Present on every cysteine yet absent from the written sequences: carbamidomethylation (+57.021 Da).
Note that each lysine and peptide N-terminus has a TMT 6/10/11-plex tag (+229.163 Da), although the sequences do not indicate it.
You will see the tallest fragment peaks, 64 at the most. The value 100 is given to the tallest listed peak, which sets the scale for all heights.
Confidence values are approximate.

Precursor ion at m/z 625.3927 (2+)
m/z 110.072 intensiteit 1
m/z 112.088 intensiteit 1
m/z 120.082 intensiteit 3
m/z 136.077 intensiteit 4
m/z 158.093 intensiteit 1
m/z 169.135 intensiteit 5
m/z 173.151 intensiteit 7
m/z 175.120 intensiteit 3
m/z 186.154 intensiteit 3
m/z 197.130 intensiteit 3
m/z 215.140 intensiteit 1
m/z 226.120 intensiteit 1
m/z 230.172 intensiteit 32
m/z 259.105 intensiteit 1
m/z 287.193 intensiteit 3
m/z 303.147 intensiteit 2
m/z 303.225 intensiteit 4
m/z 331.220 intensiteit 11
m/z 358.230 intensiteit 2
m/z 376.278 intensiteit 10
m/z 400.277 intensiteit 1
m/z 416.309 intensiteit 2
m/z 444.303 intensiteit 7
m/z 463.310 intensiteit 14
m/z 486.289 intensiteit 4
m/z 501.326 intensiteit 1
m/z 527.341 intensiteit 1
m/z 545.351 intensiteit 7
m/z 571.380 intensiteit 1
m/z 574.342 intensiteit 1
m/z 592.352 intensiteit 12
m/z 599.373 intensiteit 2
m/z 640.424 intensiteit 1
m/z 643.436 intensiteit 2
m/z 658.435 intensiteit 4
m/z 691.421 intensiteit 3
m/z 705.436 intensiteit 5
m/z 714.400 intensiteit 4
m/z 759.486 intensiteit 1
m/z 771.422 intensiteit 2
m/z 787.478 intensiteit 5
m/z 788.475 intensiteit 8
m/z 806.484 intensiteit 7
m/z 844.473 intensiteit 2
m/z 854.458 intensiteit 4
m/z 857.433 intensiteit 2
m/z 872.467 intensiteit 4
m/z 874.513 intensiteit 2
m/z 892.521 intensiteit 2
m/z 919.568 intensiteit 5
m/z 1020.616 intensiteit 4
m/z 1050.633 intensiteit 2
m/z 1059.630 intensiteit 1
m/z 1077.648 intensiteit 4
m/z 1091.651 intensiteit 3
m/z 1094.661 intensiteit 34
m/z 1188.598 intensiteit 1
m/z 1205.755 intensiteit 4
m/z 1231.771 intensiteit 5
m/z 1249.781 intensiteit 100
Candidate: TLTLESK
Estimated probability: 99%
Modifications: only the fixed ones
Formula: C50[13C]8H102N10[15N]2O17
Theoretical neutral mass: 1248.7695 Da
Share of listed intensity explained: 64%
Cleavages seen: 6 of 6
Protein: Malate synthase (aceB, Q0K9K7)
Protein positions: 141-147
Assigned peaks: p = 1249.78; tag ion = 230.17; y2 = 463.31; y3 = 592.35; b1 = 331.22; y1 = 376.28; y5-H2O = 788.48; y5 = 806.48; b3 = 545.35; b2 = 444.30; y6 = 919.57; y4 = 705.44; b5 = 787.48; b4 = 658.44; a1 = 303.23; b6 = 874.51; a2 = 416.31; y3-H2O = 574.34; b3-H2O = 527.34; a5 = 759.49; b4-H2O = 640.42

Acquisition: Source species: Cupriavidus necator H16. Cells lysed in urea or heated over a 30–100 °C gradient then lysed; tryptic digestion, TMT-10plex labelling for thermal profiling; nano-LC C18, 300 min gradient; Q Exactive positive mode, top-12 DDA HCD; MaxQuant search. Sample conditions: strain: H16; material: cells. The proteins had been digested by trypsin. The measurements were made on Q Exactive. Processing: isotope clusters collapsed and converted to charge 1; other peaks left as measured.